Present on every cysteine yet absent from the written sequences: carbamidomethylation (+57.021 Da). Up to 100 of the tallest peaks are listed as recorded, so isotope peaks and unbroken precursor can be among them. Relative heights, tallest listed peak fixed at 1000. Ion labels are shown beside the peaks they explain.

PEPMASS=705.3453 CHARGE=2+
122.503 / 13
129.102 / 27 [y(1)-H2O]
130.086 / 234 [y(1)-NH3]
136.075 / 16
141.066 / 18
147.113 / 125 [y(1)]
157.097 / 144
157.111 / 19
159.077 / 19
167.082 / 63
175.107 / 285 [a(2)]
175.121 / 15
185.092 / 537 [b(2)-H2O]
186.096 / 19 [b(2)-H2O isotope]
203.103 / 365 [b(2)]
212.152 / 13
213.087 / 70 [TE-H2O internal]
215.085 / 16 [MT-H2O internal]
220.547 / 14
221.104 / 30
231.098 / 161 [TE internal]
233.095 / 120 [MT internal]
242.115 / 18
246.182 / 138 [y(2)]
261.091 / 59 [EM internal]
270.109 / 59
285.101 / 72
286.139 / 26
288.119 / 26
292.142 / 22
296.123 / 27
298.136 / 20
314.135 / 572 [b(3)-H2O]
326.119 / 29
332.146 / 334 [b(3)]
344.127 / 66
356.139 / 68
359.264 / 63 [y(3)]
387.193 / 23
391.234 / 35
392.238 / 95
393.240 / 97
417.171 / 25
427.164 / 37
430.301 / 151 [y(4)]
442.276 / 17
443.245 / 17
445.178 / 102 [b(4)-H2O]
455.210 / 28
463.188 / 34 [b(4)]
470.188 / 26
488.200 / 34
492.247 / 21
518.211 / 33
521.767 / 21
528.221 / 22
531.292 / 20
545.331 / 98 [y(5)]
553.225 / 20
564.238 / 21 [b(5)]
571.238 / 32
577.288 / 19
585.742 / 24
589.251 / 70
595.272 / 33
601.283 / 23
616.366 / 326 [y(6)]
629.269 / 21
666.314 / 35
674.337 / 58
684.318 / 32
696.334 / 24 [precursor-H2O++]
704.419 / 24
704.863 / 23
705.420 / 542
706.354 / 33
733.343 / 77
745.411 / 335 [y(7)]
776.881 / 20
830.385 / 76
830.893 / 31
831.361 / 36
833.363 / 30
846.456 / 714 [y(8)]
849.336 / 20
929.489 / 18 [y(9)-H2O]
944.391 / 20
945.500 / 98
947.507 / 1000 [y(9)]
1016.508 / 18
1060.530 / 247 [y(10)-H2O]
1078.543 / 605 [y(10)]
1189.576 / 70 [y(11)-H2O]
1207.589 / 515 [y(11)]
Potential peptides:
#1 TTEMTTEADAIVK (prob. 99%)
Precursor error: +0.3 ppm
Share of listed intensity explained: 73%
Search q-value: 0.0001
Source protein: Integrator complex subunit 4 (LOC113492844, A0A7E5VDK8)
Location: 191-203
Taxon: Trichoplusia ni

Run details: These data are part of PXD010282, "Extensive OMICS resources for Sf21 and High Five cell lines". Species listed for the study: Spodoptera frugiperda and Trichoplusia ni. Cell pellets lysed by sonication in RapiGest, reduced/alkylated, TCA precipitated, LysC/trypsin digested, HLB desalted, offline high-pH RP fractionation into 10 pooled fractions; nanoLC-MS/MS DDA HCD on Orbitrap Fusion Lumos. The sample: strain: High Five; material: cells; extract: tryptic peptides, high pH reversed-phase prefractionated; method: MaxQuant Andromeda peak list, HCD FTMS. Digest: trypsin. Processing: isotope clusters collapsed and converted to charge 1; other peaks left as measured.